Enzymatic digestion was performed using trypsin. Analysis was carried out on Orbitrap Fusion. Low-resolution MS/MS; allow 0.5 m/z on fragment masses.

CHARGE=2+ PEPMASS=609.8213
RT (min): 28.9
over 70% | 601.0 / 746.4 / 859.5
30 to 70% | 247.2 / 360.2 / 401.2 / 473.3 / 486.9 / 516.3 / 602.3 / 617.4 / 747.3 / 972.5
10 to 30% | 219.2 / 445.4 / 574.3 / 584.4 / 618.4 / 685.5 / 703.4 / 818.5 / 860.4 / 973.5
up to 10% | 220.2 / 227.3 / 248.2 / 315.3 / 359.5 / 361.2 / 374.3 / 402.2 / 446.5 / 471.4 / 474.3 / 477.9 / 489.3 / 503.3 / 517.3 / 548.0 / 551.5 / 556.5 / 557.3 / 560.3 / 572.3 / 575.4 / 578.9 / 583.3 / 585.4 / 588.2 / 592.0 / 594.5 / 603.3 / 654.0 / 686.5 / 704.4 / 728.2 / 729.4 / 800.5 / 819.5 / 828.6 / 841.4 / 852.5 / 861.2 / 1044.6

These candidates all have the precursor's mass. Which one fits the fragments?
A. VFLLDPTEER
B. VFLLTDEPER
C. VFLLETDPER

The answer is C, VFLLETDPER. Matched fragment ions of the b and y series: 11 for A, 12 for B and 15 for C.

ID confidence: 99%
Labelled peaks:
219.2 → a2
247.2 → b2
360.2 → b3
361.2 → b3 isotope
401.2 → y3
402.2 → y3 isotope
445.4 → a4
473.3 → b4
474.3 → b4 isotope
486.9 → y8++
516.3 → y4
517.3 → y4 isotope
560.3 → y9++
574.3 → a5
584.4 → b5-H2O
585.4 → b5-H2O isotope
601.0 → precursor-H2O++
602.3 → b5
603.3 → b5 isotope
617.4 → y5
618.4 → y5 isotope
685.5 → b6-H2O
686.5 → b6-H2O isotope
703.4 → b6
704.4 → b6 isotope
746.4 → y6
747.3 → y6 isotope
800.5 → b7-H2O
818.5 → b7
819.5 → b7 isotope
841.4 → y7-H2O
859.5 → y7
860.4 → y7 isotope
972.5 → y8
973.5 → y8 isotope
1044.6 → b9